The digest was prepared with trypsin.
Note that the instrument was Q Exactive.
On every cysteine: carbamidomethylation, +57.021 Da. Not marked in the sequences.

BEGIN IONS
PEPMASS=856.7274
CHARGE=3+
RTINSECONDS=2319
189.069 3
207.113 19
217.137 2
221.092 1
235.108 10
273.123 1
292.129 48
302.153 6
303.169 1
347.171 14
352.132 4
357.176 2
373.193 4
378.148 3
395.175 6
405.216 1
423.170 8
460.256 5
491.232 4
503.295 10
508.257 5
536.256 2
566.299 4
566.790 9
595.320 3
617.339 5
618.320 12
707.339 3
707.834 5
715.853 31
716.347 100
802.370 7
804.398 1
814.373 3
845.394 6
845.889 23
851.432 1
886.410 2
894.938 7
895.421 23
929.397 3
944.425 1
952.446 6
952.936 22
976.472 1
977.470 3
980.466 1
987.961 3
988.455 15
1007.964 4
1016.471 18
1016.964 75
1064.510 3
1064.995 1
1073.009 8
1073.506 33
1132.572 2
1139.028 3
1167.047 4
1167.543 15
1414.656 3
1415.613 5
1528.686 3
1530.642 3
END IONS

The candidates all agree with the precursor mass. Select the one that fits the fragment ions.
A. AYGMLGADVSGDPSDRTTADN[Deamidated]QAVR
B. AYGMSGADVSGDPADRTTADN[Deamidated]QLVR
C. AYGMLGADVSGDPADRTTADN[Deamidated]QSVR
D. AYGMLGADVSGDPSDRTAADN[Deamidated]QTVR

AYGMLGADVSGDPSDRTAADN[Deamidated]QTVR, listed as D.

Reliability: 95%
Assignments: int GM at 189.07 | a2 at 207.11 | int YG at 221.09 | b2 at 235.11 | b3 at 292.13 | int GML at 302.15 | int YGM at 352.13 | int LGAD at 357.18 | int MLGA at 373.19 | a4 at 395.18 | b4 at 423.17 | y4 at 503.30 | a5 at 508.26 | b5 at 536.26 | y10²⁺ at 566.79 | y5 at 618.32 | y13-H2O²⁺ at 707.34 | y13-NH3²⁺ at 707.83 | y13²⁺ at 716.35 | y15²⁺ at 802.37 | y16²⁺ at 845.89 | y17-H2O²⁺ at 886.41 | y17²⁺ at 895.42 | y18-NH3²⁺ at 944.43 | y18²⁺ at 952.94 | y9 at 976.47 | y19²⁺ at 988.46 | y20-H2O²⁺ at 1007.96 | y20²⁺ at 1016.96 | y21-H2O²⁺ at 1064.51 | y21-NH3²⁺ at 1065.00 | y21²⁺ at 1073.51 | y10 at 1132.57 | y22²⁺ at 1139.03 | y23²⁺ at 1167.54 | y13-NH3 at 1414.66